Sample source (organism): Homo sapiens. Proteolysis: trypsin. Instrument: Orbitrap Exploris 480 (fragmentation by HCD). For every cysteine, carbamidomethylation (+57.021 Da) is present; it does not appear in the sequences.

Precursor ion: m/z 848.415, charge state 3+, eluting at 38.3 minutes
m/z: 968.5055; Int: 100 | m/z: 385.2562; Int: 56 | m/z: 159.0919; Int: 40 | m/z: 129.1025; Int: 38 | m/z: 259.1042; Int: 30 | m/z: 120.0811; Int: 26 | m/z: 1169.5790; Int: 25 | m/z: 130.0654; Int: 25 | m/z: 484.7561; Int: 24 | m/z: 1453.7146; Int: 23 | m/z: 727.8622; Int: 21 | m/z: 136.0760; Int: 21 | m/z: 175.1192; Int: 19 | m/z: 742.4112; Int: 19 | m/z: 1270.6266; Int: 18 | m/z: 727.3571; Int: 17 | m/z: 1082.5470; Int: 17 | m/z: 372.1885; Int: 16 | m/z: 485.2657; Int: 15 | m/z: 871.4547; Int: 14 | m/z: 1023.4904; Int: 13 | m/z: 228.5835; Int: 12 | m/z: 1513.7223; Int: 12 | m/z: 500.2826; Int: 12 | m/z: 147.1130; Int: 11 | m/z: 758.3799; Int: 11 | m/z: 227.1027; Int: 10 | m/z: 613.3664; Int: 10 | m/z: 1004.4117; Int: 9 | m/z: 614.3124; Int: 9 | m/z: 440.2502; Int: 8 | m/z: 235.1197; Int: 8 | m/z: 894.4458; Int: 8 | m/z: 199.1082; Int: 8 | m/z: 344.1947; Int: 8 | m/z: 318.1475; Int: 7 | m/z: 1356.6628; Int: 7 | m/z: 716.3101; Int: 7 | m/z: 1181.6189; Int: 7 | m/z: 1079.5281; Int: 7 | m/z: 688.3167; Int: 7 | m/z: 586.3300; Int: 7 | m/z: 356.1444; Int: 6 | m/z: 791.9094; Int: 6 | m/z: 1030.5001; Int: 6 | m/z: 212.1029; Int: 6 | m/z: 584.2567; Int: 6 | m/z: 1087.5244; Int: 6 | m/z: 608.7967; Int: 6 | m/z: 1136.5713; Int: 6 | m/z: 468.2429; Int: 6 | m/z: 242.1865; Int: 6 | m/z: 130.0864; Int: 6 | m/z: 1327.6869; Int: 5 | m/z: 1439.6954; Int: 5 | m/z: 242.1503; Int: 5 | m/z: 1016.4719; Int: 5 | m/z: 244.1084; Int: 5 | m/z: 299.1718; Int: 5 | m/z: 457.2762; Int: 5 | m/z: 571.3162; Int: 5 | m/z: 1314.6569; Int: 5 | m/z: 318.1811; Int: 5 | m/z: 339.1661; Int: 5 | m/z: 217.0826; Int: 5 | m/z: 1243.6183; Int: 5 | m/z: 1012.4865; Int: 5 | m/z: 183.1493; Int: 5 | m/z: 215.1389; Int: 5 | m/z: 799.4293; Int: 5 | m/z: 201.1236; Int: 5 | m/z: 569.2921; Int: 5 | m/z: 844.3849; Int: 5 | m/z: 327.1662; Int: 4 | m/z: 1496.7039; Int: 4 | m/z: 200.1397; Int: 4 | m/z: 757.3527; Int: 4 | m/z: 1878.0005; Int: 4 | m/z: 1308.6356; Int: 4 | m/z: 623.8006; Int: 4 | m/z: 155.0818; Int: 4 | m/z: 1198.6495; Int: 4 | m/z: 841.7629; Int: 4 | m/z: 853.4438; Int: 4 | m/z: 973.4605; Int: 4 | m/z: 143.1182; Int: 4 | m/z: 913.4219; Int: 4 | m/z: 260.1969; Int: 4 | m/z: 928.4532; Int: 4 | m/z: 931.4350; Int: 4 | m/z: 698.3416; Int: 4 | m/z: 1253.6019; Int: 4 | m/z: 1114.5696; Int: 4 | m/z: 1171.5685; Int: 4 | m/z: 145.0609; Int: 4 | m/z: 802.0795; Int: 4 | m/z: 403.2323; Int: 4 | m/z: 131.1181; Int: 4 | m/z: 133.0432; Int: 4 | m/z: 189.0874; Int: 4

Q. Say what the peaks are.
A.
y1 +R	175.1192
y3 +PI	385.2562
y4 +D	500.2826
y5 +L	613.3664
y6 +E	742.4112
y7 +E	871.4547
y8 +P	968.5055
y8^2	484.7561
y9 +N	1082.5470
y10 +S	1169.5790
y11 +T	1270.6266
y13 +GW	1513.7223
b2 +SG	145.0609
b3 +N	259.1042
b4 +L	372.1885
b5 +L	485.2657
b6 +E	614.3124
b9 +TSE	931.4350
b10 +V	1030.5001
b11 +G	1087.5244
y7-H2O	853.4438
y11-NH3	1253.6019
y13-NH3	1496.7039
b5-NH3	468.2429
b7-NH3	698.3416
b9-H2O	913.4219
b10-H2O	1012.4865
a4	344.1947
a5	457.2762
int(TS)	189.0874
int(PE-CO)	199.1082
int(NP)	212.1029
int(SE)	217.0826
int(PE)	227.1027
int(GW)	244.1084
int(PEE)	356.1444
int(PEELD)	584.2567
imm W	159.0919

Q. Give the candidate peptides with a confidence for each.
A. SGNLLETSEVGWTSNPEELDPIR [99%]

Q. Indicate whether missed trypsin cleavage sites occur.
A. Missed sites: 0.

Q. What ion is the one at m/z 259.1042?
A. Ion: b3. m/z: 259.1042. Corresponds to the first 3 residues (SGN), charge 1+.

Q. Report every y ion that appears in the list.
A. y1, y3, y4, y5, y6, y7, y8, y9, y10, y11 and y13.